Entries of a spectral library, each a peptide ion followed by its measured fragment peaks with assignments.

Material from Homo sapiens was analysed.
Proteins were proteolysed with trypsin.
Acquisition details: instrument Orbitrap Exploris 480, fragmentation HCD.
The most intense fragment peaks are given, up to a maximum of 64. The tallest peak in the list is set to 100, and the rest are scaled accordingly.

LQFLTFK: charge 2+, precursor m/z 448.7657
121.232 <16>
124.467 <18>
129.103 <16> "y1-H2O"
148.044 <14>
197.741 <15>
207.287 <13>
226.696 <100>
294.179 <26> "y2"
395.233 <25> "y3"
421.595 <13>
480.873 <17>
655.383 <52> "y5"
Posterior probability: 95%

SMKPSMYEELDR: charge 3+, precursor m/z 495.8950
120.081 <100>
129.103 <26>
134.061 <8>
136.076 <46> "imm(Y)"
139.716 <7>
143.083 <16>
147.114 <13>
152.071 <22>
175.119 <31> "y1"
191.087 <8> "a2"
191.118 <57>
198.088 <10>
216.099 <26>
219.113 <13>
226.697 <34>
246.182 <7>
290.149 <8> "y2"
316.137 <6> "internal PSM"
403.232 <14> "y3"
440.238 <27>
469.278 <8>
472.241 <8>
517.794 <8>
532.277 <25> "y4"
553.324 <39>
581.331 <7>
581.829 <10>
633.854 <11>
643.305 <11> "y5-H2O"
661.318 <23> "y5"
662.307 <14> "b6"
666.407 <29>
825.374 <9> "b7"
836.513 <19>
837.506 <8>
937.560 <19>
987.586 <8>
1051.604 <9>
1052.624 <10>
1068.302 <7>
Posterior probability: 99%

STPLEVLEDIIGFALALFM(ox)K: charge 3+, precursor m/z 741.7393
120.081 <100> "imm(F)"
129.103 <16> "y1-H2O"
136.076 <24>
143.082 <18>
147.113 <12> "y1"
161.093 <16> "a2"
177.103 <14> "internal GF-CO"
183.150 <15> "internal PL-CO"
185.129 <12> "internal AL"
189.088 <13> "b2"
201.125 <13>
205.098 <14> "internal GF"
211.145 <23> "internal PL"
226.686 <13>
243.135 <8> "internal LE"
249.161 <13>
254.149 <8>
268.130 <8> "b3-H2O"
276.135 <16> "internal GFA"
277.156 <12>
286.141 <9> "b3"
294.147 <26> "y2"
340.190 <31> "internal PLE"
358.163 <16> "internal LED"
377.221 <17> "y3-CH4SO"
399.223 <9> "b4"
424.227 <12>
439.255 <26> "internal PLEV"
441.217 <23> "y3"
490.307 <19> "y4-CH4SO"
510.252 <8> "b5-H2O"
528.260 <11> "b5"
552.340 <14> "internal PLEVL"
554.304 <27> "y4"
561.340 <19> "y5-CH4SO"
573.340 <9>
582.336 <16>
591.318 <10>
609.327 <10> "b6-H2O"
625.338 <41> "y5"
627.336 <15> "b6"
674.427 <18> "y6-CH4SO"
681.377 <12>
738.424 <38> "y6"
745.465 <12> "y7-CH4SO"
752.442 <31>
778.398 <9>
796.409 <70>
809.461 <32> "y7"
865.523 <23>
892.522 <12>
909.496 <25>
949.555 <33> "y9-CH4SO"
956.521 <18> "y8"
966.497 <9> "b9-H2O"
978.609 <15>
984.492 <14> "b9"
1013.546 <48> "y9"
1062.629 <12>
1064.552 <11>
1079.588 <16>
1091.700 <10>
1126.646 <13> "y10"
1249.754 <12>
Posterior probability: 99%

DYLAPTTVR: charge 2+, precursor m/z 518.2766
120.081 <9>
129.066 <11>
129.103 <13>
130.087 <4>
136.077 <23> "imm(Y)"
137.442 <4>
137.594 <4>
147.113 <8>
156.078 <5>
157.062 <8>
159.093 <6>
169.134 <33>
173.094 <6>
174.089 <12>
175.090 <5>
175.119 <19> "y1"
184.073 <10>
184.316 <5>
197.130 <41>
202.084 <14>
212.102 <5>
215.140 <35>
224.105 <6>
225.124 <7>
226.693 <15>
243.136 <5>
247.107 <5>
251.103 <35> "a2"
266.118 <8>
274.189 <15> "y2"
279.100 <20> "b2"
283.142 <12>
284.125 <6>
293.114 <6>
294.181 <8>
301.152 <8>
342.782 <4>
373.258 <13>
392.181 <10> "b3"
419.205 <100>
419.274 <6>
452.688 <5>
454.213 <12>
481.244 <7>
490.277 <5>
502.300 <22>
529.773 <25>
573.340 <26> "y5"
606.325 <5>
627.835 <20>
633.331 <5>
640.302 <7>
644.377 <18> "y6"
645.392 <5>
665.365 <26>
757.454 <7> "y7"
758.477 <5>
776.400 <8>
777.361 <12>
794.405 <33>
961.492 <5>
1027.499 <7>
1058.536 <13>
1059.554 <6>
Posterior probability: 98%